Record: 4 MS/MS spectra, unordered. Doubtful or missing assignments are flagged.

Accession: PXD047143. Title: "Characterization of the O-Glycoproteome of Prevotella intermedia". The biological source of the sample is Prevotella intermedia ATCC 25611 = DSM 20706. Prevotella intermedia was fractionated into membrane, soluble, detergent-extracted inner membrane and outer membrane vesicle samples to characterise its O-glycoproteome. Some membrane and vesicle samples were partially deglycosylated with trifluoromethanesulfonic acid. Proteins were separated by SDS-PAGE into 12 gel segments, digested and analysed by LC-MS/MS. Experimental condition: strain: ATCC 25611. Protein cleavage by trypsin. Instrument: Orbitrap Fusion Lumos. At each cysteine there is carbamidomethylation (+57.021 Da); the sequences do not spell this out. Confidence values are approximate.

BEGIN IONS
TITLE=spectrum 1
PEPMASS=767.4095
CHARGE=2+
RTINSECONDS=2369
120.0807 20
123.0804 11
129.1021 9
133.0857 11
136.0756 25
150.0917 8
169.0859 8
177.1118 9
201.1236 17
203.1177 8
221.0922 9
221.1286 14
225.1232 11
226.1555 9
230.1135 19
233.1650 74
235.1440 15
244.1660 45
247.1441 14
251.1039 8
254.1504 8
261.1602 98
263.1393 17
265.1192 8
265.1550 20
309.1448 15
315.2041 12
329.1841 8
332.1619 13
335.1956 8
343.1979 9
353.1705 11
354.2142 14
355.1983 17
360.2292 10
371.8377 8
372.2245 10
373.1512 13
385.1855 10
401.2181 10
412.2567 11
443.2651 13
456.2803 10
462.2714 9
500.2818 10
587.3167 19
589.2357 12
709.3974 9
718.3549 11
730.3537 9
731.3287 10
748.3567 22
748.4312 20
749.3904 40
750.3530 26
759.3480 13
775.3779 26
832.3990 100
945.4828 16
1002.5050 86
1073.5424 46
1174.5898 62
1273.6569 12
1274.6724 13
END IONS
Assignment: LFVTAGLGGMSGAQPK
Probability correct: 99%
Peak identities: y2 244.1660, y3 372.2245, y4 443.2651, y5 500.2818, y6 587.3167, y7 718.3549, y8 775.3779, y9 832.3990, y10 945.4828, y11 1002.5050, y12 1073.5424, y13 1174.5898, y14 1273.6569, b2 261.1602, b3 360.2292, y1-H2O 129.1021, y2-H2O 226.1555, y3-H2O 354.2142, y3-NH3 355.1983, a2 233.1650, int(VT) 201.1236, int(TAG) 230.1135, int(FV) 247.1441, int(VTAG) 329.1841, int(TAGL) 343.1979, immonium F 120.0807

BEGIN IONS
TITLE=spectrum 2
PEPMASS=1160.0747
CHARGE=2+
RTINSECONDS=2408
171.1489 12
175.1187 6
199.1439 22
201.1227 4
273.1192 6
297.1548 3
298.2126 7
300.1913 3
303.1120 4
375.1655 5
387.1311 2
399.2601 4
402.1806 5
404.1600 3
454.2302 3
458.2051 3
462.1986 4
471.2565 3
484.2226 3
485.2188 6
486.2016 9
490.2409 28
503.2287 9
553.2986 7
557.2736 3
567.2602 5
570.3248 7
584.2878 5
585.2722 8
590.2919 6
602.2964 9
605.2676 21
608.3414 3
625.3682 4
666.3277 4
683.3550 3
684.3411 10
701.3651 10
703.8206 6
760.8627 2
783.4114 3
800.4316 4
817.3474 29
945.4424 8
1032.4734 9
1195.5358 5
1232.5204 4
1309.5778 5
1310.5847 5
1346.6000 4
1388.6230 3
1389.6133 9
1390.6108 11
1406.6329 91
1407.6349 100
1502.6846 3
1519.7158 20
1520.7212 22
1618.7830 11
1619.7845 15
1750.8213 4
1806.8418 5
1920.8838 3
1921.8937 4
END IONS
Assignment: VVVTNGMVIPNYSKPDDWER
Probability correct: 99%
Peak identities: y1 175.1187, y3 490.2409, y4 605.2676, y6 817.3474, y7 945.4424, y8 1032.4734, y9 1195.5358, y10 1309.5778, y11 1406.6329, y11²⁺ 703.8206, y12 1519.7158, y13 1618.7830, y15 1806.8418, y16 1920.8838, b2 199.1439, b3 298.2126, b4 399.2601, b6 570.3248, b7 701.3651, b8 800.4316, y11-H2O 1388.6230, y11-NH3 1389.6133, y12-NH3 1502.6846, b6-NH3 553.2986, b7-H2O 683.3550, b7-NH3 684.3411, b8-NH3 783.4114, a2 171.1489, int(VT) 201.1227, int(TNG) 273.1192, int(VVT) 300.1913, int(NGM) 303.1120, int(PNY) 375.1655, int(NGMV) 402.1806, int(TNGM) 404.1600, int(PNYS) 462.1986, int(PNYSK) 590.2919, y10 isotope 1310.5847, y11-NH3 isotope 1390.6108, y11 isotope 1407.6349, y12 isotope 1520.7212, y13 isotope 1619.7845, y16 isotope 1921.8937

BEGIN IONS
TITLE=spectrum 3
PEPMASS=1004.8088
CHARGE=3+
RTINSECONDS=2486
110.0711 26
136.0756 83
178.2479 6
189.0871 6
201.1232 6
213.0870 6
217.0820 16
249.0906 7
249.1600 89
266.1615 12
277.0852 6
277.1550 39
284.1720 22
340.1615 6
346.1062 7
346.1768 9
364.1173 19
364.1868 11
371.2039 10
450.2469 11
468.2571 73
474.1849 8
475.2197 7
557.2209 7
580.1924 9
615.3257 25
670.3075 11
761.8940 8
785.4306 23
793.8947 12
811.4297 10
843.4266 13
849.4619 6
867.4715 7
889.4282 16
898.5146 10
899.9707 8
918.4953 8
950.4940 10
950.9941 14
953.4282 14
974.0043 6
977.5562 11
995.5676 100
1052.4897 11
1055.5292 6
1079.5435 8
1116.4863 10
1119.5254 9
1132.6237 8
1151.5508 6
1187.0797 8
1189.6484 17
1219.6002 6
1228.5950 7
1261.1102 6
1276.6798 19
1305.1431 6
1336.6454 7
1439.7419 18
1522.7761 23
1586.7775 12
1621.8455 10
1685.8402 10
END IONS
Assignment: YLSEM[+15.9949]TDEQTLVM[+15.9949]YSGHPLGLFPSHK
Probability correct: 99%
Peak identities: y2 284.1720, y3 371.2039, y4 468.2571, y5 615.3257, y7 785.4306, y8 898.5146, y9 995.5676, y10 1132.6237, y11 1189.6484, y12 1276.6798, y13 1439.7419, y14 1586.7775, y14²⁺ 793.8947, y15 1685.8402, y15²⁺ 843.4266, y16²⁺ 899.9707, y17²⁺ 950.4940, y21²⁺ 1187.0797, b2 277.1550, b3 364.1868, y2-H2O 266.1615, y4-H2O 450.2469, y9-H2O 977.5562, y14-CH4SO 1522.7761, y14-CH4SO²⁺ 761.8940, y15-CH4SO 1621.8455, y15-CH4SO²⁺ 811.4297, y17-CH4SO²⁺ 918.4953, b3-H2O 346.1768, b4-H2O 475.2197, a2 249.1600, int(SE-CO) 189.0871, int(LS) 201.1232, int(SE) 217.0820, int(M[+15.9949]T) 249.0906, int(EM[+15.9949]) 277.0852, int(SEM[+15.9949]-H2O) 346.1062, int(SEM[+15.9949]) 364.1173, int(TDEQ) 474.1849, immonium H 110.0711, immonium Y 136.0756, y17²⁺ isotope 950.9941

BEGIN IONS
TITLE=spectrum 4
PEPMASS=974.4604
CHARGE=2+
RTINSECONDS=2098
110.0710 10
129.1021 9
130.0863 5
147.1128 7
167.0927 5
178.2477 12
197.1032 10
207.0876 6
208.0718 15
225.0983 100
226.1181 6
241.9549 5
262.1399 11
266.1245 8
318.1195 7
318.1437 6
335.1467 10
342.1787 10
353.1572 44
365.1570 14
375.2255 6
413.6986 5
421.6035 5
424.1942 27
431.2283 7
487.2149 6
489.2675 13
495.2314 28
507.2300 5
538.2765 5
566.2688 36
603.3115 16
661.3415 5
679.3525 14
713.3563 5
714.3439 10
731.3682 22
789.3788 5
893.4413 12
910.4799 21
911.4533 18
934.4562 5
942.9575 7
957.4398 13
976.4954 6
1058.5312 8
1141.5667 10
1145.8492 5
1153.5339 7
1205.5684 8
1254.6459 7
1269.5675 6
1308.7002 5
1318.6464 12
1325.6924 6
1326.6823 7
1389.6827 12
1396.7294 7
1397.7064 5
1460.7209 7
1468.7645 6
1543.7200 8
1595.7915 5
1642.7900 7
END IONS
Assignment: SHQAAAIM[+15.9949]MM[+15.9949]IQNNLDK
Probability correct: 40%
Competing matches: SHQAAAIM[+15.9949]M[+15.9949]MIQNNLDK (prob. 40%); SHQAAAIMM[+15.9949]M[+15.9949]IQNNLDK (prob. 20%)
Peak identities (best match): y1 147.1128, y2 262.1399, y3 375.2255, y4 489.2675, y5 603.3115, y6 731.3682, y10 1269.5675, b2 225.0983, b3 353.1572, b4 424.1942, b5 495.2314, b6 566.2688, b7 679.3525, b8²⁺ 413.6986, y1-H2O 129.1021, y1-NH3 130.0863, y6-H2O 713.3563, y6-NH3 714.3439, y9-CH4SO 1058.5312, y10-CH4SO 1205.5684, y11-CH4SO 1318.6464, y12-CH4SO 1389.6827, y13-CH4SO 1460.7209, y14-H2O²⁺ 789.3788, b2-H2O 207.0876, b3-H2O 335.1467, b7-H2O 661.3415, a2 197.1032, a6 538.2765, int(HQ) 266.1245, int(NNL) 342.1787, immonium H 110.0710